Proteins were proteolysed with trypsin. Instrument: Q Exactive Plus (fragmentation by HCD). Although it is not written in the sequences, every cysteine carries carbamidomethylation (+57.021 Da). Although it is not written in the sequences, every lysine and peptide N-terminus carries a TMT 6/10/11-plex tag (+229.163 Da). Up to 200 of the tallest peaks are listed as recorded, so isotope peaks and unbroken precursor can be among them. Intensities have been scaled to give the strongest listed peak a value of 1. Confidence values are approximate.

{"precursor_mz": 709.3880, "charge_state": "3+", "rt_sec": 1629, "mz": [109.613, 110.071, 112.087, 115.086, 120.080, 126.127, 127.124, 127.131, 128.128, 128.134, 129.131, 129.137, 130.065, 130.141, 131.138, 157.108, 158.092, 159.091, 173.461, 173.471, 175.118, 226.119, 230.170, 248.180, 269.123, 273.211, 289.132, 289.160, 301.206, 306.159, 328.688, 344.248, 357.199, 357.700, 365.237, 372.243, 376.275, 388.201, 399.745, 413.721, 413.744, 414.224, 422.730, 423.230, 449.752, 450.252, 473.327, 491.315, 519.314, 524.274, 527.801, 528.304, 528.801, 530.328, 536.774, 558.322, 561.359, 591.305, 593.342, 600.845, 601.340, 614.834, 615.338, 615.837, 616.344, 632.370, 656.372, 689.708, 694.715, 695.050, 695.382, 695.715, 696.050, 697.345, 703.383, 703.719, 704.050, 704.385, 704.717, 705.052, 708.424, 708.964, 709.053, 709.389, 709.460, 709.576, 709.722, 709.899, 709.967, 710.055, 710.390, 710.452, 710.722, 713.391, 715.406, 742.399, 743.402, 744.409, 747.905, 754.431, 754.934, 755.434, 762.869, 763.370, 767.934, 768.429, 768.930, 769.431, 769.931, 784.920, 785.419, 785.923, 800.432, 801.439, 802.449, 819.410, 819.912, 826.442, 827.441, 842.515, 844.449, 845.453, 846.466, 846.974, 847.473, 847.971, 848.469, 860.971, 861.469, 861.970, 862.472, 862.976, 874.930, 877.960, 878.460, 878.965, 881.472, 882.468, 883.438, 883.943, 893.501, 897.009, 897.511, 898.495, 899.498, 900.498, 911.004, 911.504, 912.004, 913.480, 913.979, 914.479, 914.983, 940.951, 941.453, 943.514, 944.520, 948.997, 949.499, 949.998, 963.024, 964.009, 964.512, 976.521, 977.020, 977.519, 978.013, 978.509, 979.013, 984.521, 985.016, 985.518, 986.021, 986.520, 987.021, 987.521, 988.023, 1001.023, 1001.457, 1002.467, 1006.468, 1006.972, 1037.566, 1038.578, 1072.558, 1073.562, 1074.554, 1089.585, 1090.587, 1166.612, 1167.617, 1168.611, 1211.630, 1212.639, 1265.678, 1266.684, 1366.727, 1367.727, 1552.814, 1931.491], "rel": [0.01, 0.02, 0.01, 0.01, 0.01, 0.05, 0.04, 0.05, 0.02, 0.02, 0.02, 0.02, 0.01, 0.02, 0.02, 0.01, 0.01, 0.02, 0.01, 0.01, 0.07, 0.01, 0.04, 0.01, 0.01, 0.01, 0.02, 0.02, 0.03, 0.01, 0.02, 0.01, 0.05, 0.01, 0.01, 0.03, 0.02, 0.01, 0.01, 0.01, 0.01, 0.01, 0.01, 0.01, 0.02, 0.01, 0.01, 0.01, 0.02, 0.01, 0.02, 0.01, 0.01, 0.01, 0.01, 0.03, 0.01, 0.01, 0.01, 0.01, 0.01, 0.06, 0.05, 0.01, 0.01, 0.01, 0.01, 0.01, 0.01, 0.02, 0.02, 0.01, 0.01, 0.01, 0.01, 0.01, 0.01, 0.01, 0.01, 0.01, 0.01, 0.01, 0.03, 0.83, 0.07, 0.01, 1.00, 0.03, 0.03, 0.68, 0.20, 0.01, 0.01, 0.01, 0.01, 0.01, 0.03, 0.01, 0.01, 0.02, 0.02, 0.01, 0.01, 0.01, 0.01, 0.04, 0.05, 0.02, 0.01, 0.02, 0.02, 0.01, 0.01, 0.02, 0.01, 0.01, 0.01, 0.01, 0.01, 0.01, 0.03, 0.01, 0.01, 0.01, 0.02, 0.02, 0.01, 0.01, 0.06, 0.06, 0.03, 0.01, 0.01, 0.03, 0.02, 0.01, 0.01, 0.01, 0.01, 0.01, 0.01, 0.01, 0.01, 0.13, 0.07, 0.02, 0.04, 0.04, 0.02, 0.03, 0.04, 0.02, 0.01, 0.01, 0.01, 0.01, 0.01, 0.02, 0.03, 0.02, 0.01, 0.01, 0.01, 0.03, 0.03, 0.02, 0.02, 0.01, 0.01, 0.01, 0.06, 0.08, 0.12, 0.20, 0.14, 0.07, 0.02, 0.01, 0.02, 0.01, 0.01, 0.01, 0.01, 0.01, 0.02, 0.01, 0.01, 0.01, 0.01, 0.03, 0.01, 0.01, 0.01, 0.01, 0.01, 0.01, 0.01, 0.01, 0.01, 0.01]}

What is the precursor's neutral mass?
2125.142 Da, obtained as 3 × (m/z − 1.00728).

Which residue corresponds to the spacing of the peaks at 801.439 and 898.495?
With a residue mass of 97.053, proline (P) matches the gap of 97.056.

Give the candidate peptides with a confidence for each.
- AAWGQTVERPPIWVMR - 99%

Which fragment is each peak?
709.722 -> precursor+++ iso1; 709.389 -> precursor+++; 710.055 -> precursor+++ iso2; 710.390 -> precursor+++ iso3; 898.495 -> y7+; 899.498 -> y7+ iso1; 175.118 -> y1+; 861.970 -> b13++ iso1; 861.469 -> b13++; 614.834 -> b9++; 615.338 -> b9++ iso1; 127.131 -> reporter ion; 768.930 -> b12++ iso1; 126.127 -> reporter ion; 768.429 -> b12++; 911.004 -> b14++; 911.504 -> b14++ iso1; 127.124 -> reporter ion; 230.170 -> whole tag; 913.979 -> y15++ iso1; 743.402 -> b5+; 844.449 -> b6+; 862.472 -> b13++ iso2; 913.480 -> y15++; 301.206 -> b1+; 1166.612 -> y9-NH3+; 976.521 -> b15++; 372.243 -> b2+; 558.322 -> b3+; 977.020 -> b15++ iso1; 877.960 -> y14++; 900.498 -> y7+ iso2; 128.134 -> reporter ion; 159.091 -> Imm-W; 977.519 -> b15++ iso2; 527.801 -> y8++; 128.128 -> reporter ion; 129.137 -> reporter ion; 131.138 -> reporter ion; 914.479 -> y15++ iso2; 129.131 -> reporter ion; 1072.558 -> b8+; 130.141 -> reporter ion; 449.752 -> y7++; 289.132 -> y2-NH3+; 801.439 -> y6+; 878.460 -> y14++ iso1; 912.004 -> b14++ iso2; 978.013 -> b15++ iso3; 785.419 -> y13++ iso1; 769.431 -> b12++ iso2; 784.920 -> y13++; 528.304 -> y8++ iso1; 704.050 -> precursor-H2O+++ iso2; 1167.617 -> y9-NH3+ iso1; 1073.562 -> b8+ iso1; 703.719 -> precursor-H2O+++ iso1; 845.453 -> b6+ iso1; 1037.566 -> y8-NH3+; 943.514 -> b7+; 744.409 -> b5+ iso1; 450.252 -> y7++ iso1; 273.211 -> a1+; 802.449 -> y6+ iso1; 878.965 -> y14++ iso2; 881.472 -> y7-NH3+; 826.442 -> b6-H2O+; 703.383 -> precursor-H2O+++; 591.305 -> y4+; 1211.630 -> b9-NH3+; 785.923 -> y13++ iso2; 704.385 -> precursor-H2O+++ iso3; 944.520 -> b7+ iso1; 1038.578 -> y8-NH3+ iso1; 882.468 -> y7-NH3+ iso1; 615.837 -> b9++ iso2; 158.092 -> y1-NH3+; 1168.611 -> y9-NH3+ iso2; 1366.727 -> y11-NH3+; 1265.678 -> y10-NH3+; 112.087 -> Imm-R-NH3; 306.159 -> y2+; 1212.639 -> b9-NH3+ iso1; 344.248 -> a2+; 914.983 -> y15++ iso3; 769.931 -> b12++ iso3; 827.441 -> b6-H2O+ iso1; 862.976 -> b13++ iso3; 1266.684 -> y10-NH3+ iso1; 715.406 -> a5+; 388.201 -> y3-NH3+; 530.328 -> a3+; 157.108 -> y1-H2O+; 593.342 -> internal PPIWV; 528.801 -> y8++ iso2; 1367.727 -> y11-NH3+ iso1

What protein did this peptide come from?
Uroporphyrinogen decarboxylase (CTHT_0053660, G0SBI1, Chaetomium thermophilum), residues 17 to 32.

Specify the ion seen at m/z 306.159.
m/z 306.159 corresponds to y2+, i.e. the last 2 residues (MR), charge 1+.